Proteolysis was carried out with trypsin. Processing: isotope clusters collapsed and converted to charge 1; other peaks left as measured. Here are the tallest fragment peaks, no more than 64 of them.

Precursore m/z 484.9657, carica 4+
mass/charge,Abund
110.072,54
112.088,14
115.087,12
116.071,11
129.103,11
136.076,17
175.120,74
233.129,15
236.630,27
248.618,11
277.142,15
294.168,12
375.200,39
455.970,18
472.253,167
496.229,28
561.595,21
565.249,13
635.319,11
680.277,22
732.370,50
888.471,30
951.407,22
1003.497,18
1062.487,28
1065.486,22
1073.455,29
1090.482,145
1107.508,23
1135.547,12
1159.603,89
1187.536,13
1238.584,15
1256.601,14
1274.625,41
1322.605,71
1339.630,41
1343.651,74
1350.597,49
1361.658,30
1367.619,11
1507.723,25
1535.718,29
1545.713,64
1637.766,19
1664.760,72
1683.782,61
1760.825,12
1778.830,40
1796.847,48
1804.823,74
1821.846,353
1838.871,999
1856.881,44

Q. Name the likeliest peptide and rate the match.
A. HRSDS[Phospho]DRDRPYPAER
Posterior probability: 0.95

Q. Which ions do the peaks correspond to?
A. 472.253: y4 | 1159.603: y9 | 1343.651: y11-H3PO4 | 175.120: y1 | 1664.760: b14-H3PO4 | 1545.713: y13-H3PO4 | 110.072: H immonium | 732.370: y6 | 1274.625: y10 | 375.200: y3 | 888.471: y7 | 1535.718: b13-H3PO4 | 496.229: b4 | 236.630: y4^2 | 1107.508: b9-H3PO4 | 680.277: b6-H3PO4 | 951.407: b8-H3PO4 | 1003.497: y8 | 136.076: Y immonium | 277.142: b2-NH3 | 112.088: R-NH3 immonium | 565.249: b5-H3PO4 | 294.168: b2 | 635.319: y5 | 248.618: b4^2 | 1367.619: b11-H3PO4